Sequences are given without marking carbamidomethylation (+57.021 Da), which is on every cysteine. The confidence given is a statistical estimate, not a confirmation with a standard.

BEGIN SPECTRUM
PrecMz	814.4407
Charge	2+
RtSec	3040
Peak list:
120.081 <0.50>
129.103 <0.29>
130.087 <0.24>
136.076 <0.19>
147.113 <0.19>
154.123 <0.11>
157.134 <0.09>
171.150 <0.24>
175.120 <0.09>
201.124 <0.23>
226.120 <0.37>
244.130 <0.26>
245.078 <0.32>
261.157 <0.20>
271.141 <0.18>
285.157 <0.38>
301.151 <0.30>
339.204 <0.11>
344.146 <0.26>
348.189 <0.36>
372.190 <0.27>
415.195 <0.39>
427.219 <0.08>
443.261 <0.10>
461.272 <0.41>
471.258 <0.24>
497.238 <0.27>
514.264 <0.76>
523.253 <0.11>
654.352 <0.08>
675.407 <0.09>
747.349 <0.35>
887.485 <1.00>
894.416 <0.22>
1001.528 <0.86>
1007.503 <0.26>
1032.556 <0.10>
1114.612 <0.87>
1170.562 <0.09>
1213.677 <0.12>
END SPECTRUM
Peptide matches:
#1 [+43.0058]-SLGNVINPDTIISGGK (confidence 85%)
#2 anything else (confidence 15%)
Modified residues: carbamylation on the N-terminus; Formula: C69H118N20O25; Error: +5.6 ppm; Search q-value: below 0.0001; Protein's organism: Mus musculus; Residues the ladder does not order: S1-L2, P8-D9, T10-I11
Fragment matches: y1-H2O (129.103), y1-NH3 (130.087), y1 (147.113), int. IS (201.124), b2-H2O (226.120), b2 (244.130), y3 (261.157), int. GNV (271.141), int. LGN (285.157), b3 (301.151), y4 (348.189), b4 (415.195), int. PDTI (427.219), y5-H2O (443.261), y5 (461.272), b5-NH3 (497.238), b5 (514.264), y7 (675.407), y9 (887.485), y10 (1001.528), y11 (1114.612), y12 (1213.677)

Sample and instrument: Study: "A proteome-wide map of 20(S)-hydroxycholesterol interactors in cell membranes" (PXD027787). The sample was taken from Mus musculus. The sample: strain: NIH3T3; material: cell lysate; extract: biotinylated 20(S)-hydroxycholesterol probe pulldown. Proteins were subjected to digestion with trypsin. Fragmentation = HCD.